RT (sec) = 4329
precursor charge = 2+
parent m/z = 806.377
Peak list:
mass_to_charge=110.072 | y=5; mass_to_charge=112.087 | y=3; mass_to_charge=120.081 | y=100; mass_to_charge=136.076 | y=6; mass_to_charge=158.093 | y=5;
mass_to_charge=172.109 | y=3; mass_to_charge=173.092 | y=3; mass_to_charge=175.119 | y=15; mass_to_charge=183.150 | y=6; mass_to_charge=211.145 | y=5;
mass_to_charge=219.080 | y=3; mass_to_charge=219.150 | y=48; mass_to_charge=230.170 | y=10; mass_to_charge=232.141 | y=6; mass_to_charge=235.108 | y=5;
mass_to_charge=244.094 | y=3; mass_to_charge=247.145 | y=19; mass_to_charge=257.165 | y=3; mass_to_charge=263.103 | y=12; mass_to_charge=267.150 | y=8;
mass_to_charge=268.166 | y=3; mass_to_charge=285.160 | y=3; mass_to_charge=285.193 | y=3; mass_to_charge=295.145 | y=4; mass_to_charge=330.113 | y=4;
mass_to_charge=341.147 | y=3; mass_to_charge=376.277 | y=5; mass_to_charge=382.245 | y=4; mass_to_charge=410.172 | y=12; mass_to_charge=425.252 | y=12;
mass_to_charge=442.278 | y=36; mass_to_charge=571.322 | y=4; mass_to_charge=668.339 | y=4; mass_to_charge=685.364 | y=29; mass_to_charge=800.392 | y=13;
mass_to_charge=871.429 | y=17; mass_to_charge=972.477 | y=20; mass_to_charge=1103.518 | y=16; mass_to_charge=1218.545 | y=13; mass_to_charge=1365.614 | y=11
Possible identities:
- VFFDMTADNEPLGR, 0.99
Chemical formula: C71H106N18O23S
Calculated mass: 1610.7399 Da
Matched intensity: 90%
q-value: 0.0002
Marked peaks:
- 112.087: immonium R-NH3
- 120.081: immonium F
- 158.093: y1-NH3
- 173.092: int. TA
- 175.119: y1
- 183.150: int. PL-CO
- 211.145: int. PL
- 219.150: a2
- 232.141: y2
- 235.108: int. FD-CO
- 244.094: int. NE
- 247.145: b2
- 263.103: int. FD
- 267.150: int. FF-CO
- 268.166: int. PLG
- 295.145: int. FF
- 341.147: int. NEP
- 410.172: int. FFD
- 425.252: y4-NH3
- 442.278: y4
- 571.322: y5
- 668.339: y6-NH3
- 685.364: y6
- 800.392: y7
- 871.429: y8
- 972.477: y9
- 1103.518: y10
- 1218.545: y11
- 1365.614: y12

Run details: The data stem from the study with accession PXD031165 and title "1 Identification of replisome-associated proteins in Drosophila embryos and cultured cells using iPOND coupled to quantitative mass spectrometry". The sample originates from Drosophila melanogaster. Conditions of this sample: extract: iPOND streptavidin pull-down of EdU-labelled nascent chromatin; multiplexed conditions: EdU pulse and thymidine chase replicates. enzyme=trypsin. Ions fragmented via HCD.